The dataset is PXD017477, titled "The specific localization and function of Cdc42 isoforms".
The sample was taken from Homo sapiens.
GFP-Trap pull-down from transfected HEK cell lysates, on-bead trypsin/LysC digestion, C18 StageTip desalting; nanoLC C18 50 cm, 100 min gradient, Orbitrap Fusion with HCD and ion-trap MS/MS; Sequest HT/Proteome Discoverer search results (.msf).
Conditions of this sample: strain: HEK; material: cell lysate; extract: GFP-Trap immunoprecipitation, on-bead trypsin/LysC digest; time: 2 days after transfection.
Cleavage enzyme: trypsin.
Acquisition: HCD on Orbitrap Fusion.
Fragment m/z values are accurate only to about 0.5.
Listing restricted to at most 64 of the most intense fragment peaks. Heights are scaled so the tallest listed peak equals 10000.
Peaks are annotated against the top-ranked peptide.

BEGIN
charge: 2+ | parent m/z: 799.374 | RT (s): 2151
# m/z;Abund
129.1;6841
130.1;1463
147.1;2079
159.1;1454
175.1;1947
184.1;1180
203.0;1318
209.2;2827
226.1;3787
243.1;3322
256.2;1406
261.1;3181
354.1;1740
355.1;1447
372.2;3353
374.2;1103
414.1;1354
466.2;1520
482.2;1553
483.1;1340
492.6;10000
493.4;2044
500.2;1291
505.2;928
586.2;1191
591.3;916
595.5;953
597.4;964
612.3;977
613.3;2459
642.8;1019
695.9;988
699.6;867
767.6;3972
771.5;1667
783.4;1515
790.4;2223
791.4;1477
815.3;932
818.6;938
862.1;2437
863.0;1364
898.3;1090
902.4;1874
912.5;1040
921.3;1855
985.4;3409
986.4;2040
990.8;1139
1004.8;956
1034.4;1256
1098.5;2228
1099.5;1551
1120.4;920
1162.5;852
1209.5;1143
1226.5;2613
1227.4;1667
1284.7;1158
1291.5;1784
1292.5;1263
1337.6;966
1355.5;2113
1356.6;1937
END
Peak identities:
147.1,y1 +K
261.1,y2 +N
374.2,y3 +I
505.2,y4 +M
783.4,y6 +MM[Oxidation]
898.3,y7 +D
985.4,y8 +S
1098.5,y9 +L
1226.5,y10 +Q
1355.5,y11 +E
243.1,b2 +NK
372.2,b3 +E
500.2,b4 +Q
613.3,b5 +L
815.3,b7 +SD
1337.6,b11
129.1,y1-H2O
1209.5,y10-NH3
226.1,b2-NH3
354.1,b3-H2O
482.2,b4-H2O
790.4,parent-H2O²⁺
986.4,y8 iso1
1099.5,y9 iso1
1227.4,y10 iso1
1356.6,y11 iso1
First choice: NKEQLSDMM[Oxidation]MINK
Assignment confidence: uncertain
Could also be: NKEQLSDM[Oxidation]MMINK [outside chance]; NKEQLSDMMM[Oxidation]INK [outside chance]
Same sequence; the site is what is uncertain.
From protein: Ras GTPase-activating-like protein IQGAP1 (IQGAP1, P46940)
Protein's organism: Homo sapiens
Observed mass: 1596.733 Da